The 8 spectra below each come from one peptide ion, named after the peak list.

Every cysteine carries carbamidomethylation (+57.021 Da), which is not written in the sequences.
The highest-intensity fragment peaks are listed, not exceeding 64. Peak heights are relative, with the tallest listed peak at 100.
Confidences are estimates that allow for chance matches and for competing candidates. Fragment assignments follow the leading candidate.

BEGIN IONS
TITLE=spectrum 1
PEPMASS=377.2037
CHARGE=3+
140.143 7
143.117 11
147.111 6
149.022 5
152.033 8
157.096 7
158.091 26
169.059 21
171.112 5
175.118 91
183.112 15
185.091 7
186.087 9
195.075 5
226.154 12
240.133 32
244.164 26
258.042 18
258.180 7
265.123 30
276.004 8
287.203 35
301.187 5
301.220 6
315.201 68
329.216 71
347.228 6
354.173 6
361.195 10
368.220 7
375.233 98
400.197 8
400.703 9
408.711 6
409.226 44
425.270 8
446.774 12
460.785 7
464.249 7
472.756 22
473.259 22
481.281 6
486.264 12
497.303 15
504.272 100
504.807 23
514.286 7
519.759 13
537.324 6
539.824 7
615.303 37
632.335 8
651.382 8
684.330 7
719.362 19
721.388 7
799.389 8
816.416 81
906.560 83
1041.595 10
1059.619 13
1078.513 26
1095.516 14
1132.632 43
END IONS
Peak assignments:
175.118,y1 +R
375.233,y3 +SL
504.272,y4 +E
632.335,y5 +Q
719.362,y6 +S
816.416,y7 +P
408.711,y7^2+
472.756,y8^2+ +K
186.087,b2 +GQ
486.264,y4-H2O
615.303,y5-NH3
799.389,y7-NH3
400.197,y7-NH3^2+
464.249,y8-NH3^2+
169.059,b2-NH3
158.091,a2
157.096,int PS-CO
185.091,int PS
226.154,int KP
473.259,y8^2+ M+1
Interpretation: GQKPSQESLR
Probability correct: 0.99
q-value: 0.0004 | Residues the ladder does not order: G1-Q2, S8-L9

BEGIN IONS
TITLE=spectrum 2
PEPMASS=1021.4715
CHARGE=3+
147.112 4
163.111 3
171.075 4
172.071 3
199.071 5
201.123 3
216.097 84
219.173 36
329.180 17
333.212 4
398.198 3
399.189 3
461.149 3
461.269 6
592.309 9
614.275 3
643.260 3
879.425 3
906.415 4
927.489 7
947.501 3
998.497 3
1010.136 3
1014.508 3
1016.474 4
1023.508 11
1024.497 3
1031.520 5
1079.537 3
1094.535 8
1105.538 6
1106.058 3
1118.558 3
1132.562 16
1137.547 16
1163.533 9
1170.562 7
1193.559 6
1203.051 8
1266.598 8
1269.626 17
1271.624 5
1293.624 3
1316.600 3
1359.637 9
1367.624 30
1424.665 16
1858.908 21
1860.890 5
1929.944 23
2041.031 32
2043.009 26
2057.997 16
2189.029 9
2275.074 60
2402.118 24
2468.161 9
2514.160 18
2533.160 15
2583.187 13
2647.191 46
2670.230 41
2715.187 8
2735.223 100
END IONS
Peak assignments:
147.112,y1 +K
333.212,y3 +SV
461.269,y4 +Q
592.309,y5 +M
947.501,y8 +QNL
1132.562,y10 +NA
1269.626,y11 +H
879.425,y15^2+
1858.908,y16 +T
1929.944,y17 +A
2057.997,y18 +Q
1137.547,y20^2+ +SE
1266.598,y22^2+ +EE
2647.191,y23 +D
1367.624,y24^2+ +S
216.097,b2 +TN
329.180,b3 +I
1105.538,y20-CH4SO^2+
1193.559,y21-NH3^2+
2468.161,y22-CH4SO
2514.160,y22-H2O
2583.187,y23-CH4SO
2670.230,y24-CH4SO
199.071,b2-NH3
398.198,b4-H2O
399.189,b4-NH3
643.260,b6-NH3
201.123,int IS
461.149,int SDEE
Interpretation: TNISDEESEQATEM(ox)LVHNAQNLMQSVK
Probability correct: 0.99
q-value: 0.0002 | Residues the ladder does not order: T1-N2, S8-E9, E13-V16, N18-A19, Q20-L22, S25-V26

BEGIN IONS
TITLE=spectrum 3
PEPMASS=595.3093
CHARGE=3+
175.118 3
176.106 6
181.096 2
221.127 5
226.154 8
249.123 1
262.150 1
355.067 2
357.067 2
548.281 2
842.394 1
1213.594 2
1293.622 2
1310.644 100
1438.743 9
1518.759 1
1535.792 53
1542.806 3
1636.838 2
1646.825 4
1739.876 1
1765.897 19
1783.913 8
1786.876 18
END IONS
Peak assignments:
175.118,y1 +R
548.281,y4 +PFE
1213.594,y10
1310.644,y11 +P
1438.743,y12 +K
1535.792,y13 +P
1636.838,y14 +T
249.123,b2 +FT
1293.622,y11-NH3
1518.759,y13-NH3
221.127,a2
1783.913,precursor
226.154,int PK
Interpretation: FTPKPYTSSARPFER
Probability correct: 0.99
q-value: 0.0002 | Residues the ladder does not order: Y6-R11, P12-E14

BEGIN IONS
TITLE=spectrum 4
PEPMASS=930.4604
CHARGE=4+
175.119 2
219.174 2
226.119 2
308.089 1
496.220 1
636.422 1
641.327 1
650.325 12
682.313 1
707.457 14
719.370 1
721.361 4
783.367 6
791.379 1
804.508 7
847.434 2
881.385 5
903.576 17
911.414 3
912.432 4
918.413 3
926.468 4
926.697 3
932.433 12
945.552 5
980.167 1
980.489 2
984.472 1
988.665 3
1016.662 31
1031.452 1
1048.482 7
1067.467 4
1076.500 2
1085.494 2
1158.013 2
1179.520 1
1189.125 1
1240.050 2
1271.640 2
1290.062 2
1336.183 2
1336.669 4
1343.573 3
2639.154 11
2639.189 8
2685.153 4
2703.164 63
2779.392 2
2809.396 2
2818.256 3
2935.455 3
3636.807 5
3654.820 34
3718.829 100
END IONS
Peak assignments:
175.119,y1 +R
496.220,y4 +SSM(ox)
682.313,y6 +SV
783.367,y7 +T
911.414,y8 +Q
1048.482,y9 +H
1179.520,y10 +M
1158.013,y20^2+
2703.164,y24
636.422,b6
707.457,b7 +A
804.508,b8 +P
903.576,b9 +V
1016.662,b10 +L
1189.125,b23^2+
847.434,b24^3+ +Y
1336.183,b25^2+ +M
719.370,y7-CH4SO
1031.452,y9-NH3
2639.154,y24-CH4SO
2685.153,y24-H2O
1343.573,y24-NH3^2+
988.665,a10
3718.829,precursor
226.119,int PGA
Interpretation: RPGIIVAPVLPGAYQQSHSQGYGYMHQTSVSSM(ox)R
Probability correct: 0.90
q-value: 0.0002 | Residues the ladder does not order: R1-V6, P11-Y14, Q15-G23, S29-V30, S31-M33

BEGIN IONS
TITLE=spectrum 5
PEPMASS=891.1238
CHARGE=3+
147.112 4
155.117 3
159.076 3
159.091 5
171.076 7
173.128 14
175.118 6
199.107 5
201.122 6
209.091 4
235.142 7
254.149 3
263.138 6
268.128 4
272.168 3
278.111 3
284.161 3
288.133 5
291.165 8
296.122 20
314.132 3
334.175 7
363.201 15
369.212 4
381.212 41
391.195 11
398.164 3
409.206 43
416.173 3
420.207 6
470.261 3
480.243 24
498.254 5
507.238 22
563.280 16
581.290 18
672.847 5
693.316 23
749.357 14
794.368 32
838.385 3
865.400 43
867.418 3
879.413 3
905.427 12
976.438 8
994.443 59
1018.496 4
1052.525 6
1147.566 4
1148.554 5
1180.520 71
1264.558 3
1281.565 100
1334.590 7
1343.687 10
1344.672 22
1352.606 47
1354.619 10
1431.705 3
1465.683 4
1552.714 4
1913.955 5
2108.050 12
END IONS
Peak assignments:
175.118,y1 +R
381.212,y7^2+
498.254,y9^2+ +AY
1052.525,y10 +G
1913.955,y18
2108.050,y20 +PP
263.138,b2 +YV
334.175,b3 +A
235.142,a2
Interpretation: YVAVMPPHIGDQPLTGAYTVTLDGR
Probability correct: 0.90
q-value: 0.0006 | Residues the ladder does not order: Y1-V2, V4-M5, H8-T15, A17-Y18, T19-G24

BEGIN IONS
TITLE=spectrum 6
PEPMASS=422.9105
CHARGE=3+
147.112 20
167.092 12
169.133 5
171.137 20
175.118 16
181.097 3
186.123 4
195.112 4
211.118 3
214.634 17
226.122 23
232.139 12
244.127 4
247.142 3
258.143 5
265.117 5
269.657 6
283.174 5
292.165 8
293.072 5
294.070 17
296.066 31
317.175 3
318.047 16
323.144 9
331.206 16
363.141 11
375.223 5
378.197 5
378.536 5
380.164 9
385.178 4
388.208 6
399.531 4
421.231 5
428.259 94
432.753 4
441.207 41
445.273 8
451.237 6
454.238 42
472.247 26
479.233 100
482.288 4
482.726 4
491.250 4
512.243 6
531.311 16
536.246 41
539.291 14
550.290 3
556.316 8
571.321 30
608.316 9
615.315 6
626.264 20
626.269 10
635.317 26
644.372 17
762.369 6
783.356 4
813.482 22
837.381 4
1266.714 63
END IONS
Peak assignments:
147.112,y1 +K
375.223,y3 +VE
531.311,y5 +GV
813.482,y8 +PGK
454.238,b4
608.316,b6 +PG
258.143,y2-H2O
211.118,b2-NH3
388.208,b8-H2O^2+
1266.714,precursor
Interpretation: ARPEPGKGVVEK
Probability correct: 0.90
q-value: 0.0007 | Residues the ladder does not order: A1-E4, P5-G6, G8-V9, V10-E11

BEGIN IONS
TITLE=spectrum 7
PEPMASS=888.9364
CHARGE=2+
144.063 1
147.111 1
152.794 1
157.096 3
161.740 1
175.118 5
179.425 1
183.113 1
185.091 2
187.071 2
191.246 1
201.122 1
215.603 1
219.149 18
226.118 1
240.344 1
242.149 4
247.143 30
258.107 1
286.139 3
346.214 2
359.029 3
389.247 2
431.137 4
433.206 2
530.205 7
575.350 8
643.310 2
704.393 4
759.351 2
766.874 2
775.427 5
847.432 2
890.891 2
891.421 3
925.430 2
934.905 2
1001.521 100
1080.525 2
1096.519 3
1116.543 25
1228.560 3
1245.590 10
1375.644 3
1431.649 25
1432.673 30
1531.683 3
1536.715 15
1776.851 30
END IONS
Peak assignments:
175.118,y1 +R
389.247,y3 +TL
575.350,y5 +SV
704.393,y6 +E
775.427,y7 +A
1001.521,y9 +PE
1116.543,y10 +D
1245.590,y11 +E
1431.649,y13 +GE
247.143,b2 +VF
346.214,b3 +V
1228.560,y11-NH3
643.310,b6-H2O
219.149,a2
1776.851,precursor
157.096,int VG
183.113,int VT-H2O
187.071,int GE
201.122,int VT
286.139,int VGE
431.137,int GEED
433.206,int FVGE
Interpretation: VFVGEEDPEAESVTLR
Probability correct: 0.99
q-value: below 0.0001 | Residues the ladder does not order: V1-F2, G4-E5, P8-E9, S12-V13, T14-L15

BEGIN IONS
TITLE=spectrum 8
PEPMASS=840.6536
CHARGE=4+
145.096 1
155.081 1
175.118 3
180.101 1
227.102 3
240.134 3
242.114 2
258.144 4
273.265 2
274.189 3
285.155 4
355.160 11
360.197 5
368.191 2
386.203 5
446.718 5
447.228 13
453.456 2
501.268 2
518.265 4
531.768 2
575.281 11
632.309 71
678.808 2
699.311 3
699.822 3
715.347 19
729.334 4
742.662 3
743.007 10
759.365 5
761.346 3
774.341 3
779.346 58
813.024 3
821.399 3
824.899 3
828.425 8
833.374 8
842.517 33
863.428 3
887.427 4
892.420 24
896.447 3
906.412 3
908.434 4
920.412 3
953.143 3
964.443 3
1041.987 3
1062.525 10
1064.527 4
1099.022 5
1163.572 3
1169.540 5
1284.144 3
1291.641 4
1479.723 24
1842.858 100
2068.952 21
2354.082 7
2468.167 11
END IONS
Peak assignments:
175.118,y1 +R
360.197,y4 +GGA
447.228,y5 +S
518.265,y6 +A
575.281,y7 +G
632.309,y8 +G
779.346,y9 +M(ox)
892.420,y10 +L
446.718,y10^2+
1062.525,y12 +GL
531.768,y12^2+
1163.572,y13 +T
1291.641,y14 +Q
759.365,y16^2+ +PE
258.144,b2 +EK
386.203,b4 +GA
863.428,b9
1842.858,b19
2068.952,b21 +PE
1099.022,b22^2+ +Q
2468.167,b25 +TGL
715.347,y9-CH4SO
761.346,y9-H2O
828.425,y10-CH4SO
240.134,b2-H2O
368.191,b4-H2O
1169.540,b24-NH3^2+
155.081,int PG
227.102,int EP
355.160,int EQP
Interpretation: EKGAPPPGEPGLSHSGSEQPEQTGLLM(ox)GGASGGAR
Probability correct: 0.90
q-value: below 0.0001 | Residues the ladder does not order: E1-K2, G3-A4, P5-E9, P10-Q19, P20-E21, G24-L25, G32-A34

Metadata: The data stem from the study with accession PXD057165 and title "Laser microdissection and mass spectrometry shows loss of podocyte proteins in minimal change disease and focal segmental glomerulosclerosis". The biological material was derived from Homo sapiens. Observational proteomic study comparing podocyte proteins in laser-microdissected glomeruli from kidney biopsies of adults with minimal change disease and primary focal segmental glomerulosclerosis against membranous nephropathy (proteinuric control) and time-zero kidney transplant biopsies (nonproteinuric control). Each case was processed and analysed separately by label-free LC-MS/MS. Cleaved with trypsin. What were the spectra measured on? Q Exactive.